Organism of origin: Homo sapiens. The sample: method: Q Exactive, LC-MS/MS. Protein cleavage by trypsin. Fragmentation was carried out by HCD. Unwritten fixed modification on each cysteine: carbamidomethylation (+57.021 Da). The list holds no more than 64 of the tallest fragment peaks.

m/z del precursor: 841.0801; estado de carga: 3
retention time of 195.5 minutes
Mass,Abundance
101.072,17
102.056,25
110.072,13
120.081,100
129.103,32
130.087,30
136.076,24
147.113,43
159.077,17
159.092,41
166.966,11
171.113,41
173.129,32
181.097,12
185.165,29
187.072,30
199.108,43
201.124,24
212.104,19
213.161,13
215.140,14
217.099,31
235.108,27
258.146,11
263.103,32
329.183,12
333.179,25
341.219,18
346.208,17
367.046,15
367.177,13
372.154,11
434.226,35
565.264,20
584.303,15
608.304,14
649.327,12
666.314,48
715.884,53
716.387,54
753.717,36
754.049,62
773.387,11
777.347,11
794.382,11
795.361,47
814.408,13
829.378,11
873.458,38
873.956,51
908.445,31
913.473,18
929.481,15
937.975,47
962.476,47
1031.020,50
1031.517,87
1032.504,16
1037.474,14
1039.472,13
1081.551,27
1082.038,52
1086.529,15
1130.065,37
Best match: FDPTWESLDARQLPAWFDQAK
Probability correct: 99%
Alternatives: nothing close
Chemical formula: C117H165N29O34 | Monoisotopic mass: 2520.2074 Da | Precursor mass error: +4.4 ppm | Explained intensity: 56% | Backbone bonds with an ion: 12 of 20 | Protein: Plasma alpha-L-fucosidase (FUCA2, Q9BTY2) | Residues: 34-54 | Protein's organism: Homo sapiens | Neutral mass: 2520.218 Da
Matched peaks: 147.113 -> y1, 346.208 -> y3, 608.304 -> y5, 794.382 -> y6, 962.476 -> y8, 715.884 -> y12 2+, 773.387 -> y13 2+, 873.458 -> y15 2+, 937.975 -> y16 2+, 1031.020 -> y17 2+, 1081.551 -> y18 2+, 1130.065 -> y19 2+, 753.717 -> y19 3+, 263.103 -> b2, 129.103 -> y1-H2O, 130.087 -> y1-NH3, 201.124 -> y2-NH3, 329.183 -> y3-NH3, 777.347 -> y6-NH3, 235.108 -> a2, 101.072 -> imm. Q, 102.056 -> imm. E, 120.081 -> imm. F, 159.092 -> imm. W, 716.387 -> y12 2+ 13C, 754.049 -> y19 3+ 13C, 873.956 -> y15 2+ 13C, 1031.517 -> y17 2+ 13C